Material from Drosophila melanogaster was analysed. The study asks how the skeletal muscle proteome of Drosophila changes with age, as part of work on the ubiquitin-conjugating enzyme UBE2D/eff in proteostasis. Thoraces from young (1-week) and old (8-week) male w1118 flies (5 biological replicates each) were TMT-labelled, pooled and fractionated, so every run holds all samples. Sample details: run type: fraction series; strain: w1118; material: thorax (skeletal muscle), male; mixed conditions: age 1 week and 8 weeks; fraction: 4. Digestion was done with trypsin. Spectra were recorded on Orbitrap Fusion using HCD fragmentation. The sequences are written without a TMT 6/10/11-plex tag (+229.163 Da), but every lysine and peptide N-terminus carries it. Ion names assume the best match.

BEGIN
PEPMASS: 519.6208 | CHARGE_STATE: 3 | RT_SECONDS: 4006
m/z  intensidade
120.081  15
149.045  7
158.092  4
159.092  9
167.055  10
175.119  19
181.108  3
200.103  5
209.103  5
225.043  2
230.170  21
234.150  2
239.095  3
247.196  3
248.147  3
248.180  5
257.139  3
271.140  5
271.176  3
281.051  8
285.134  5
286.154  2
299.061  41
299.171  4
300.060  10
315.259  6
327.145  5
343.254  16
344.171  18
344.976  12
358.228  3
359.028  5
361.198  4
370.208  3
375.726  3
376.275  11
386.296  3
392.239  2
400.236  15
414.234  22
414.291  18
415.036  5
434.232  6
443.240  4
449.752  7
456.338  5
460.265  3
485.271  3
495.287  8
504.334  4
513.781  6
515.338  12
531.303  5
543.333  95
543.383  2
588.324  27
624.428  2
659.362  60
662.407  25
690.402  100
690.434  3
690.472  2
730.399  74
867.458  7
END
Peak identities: 175.119: y1; 361.198: y2; 460.265: y3; 531.303: y4; 588.324: y5; 659.362: y6; 730.399: y7; 867.458: y8; 434.232: y8++; 343.254: b1; 414.291: b2; 543.333: b3; 690.402: b4; 414.234: b5++; 449.752: b6++; 485.271: b7++; 513.781: b8++; 158.092: y1-NH3; 344.171: y2-NH3; 443.240: y3-NH3; 286.154: y5-NH3++; 315.259: a1; 386.296: a2; 515.338: a3; 662.407: a4; 181.108: internal HA-CO; 200.103: internal AAG; 209.103: internal HA; 257.139: internal FH-CO; 271.140: internal AAGA; 285.134: internal FH; 299.171: internal AGAV; 120.081: imm. F; 159.092: imm. W; 230.170: tag ion
Best candidate: LAEFHAAGAVWR
Confidence: 0.99
Next best: none
PTMs: only the fixed ones; Elemental formula: C70[13C]4H110N19[15N]O17; Theoretical neutral mass: 1555.8462 Da; Share of listed intensity explained: 77%; Backbone bonds with an ion: 11 of 11; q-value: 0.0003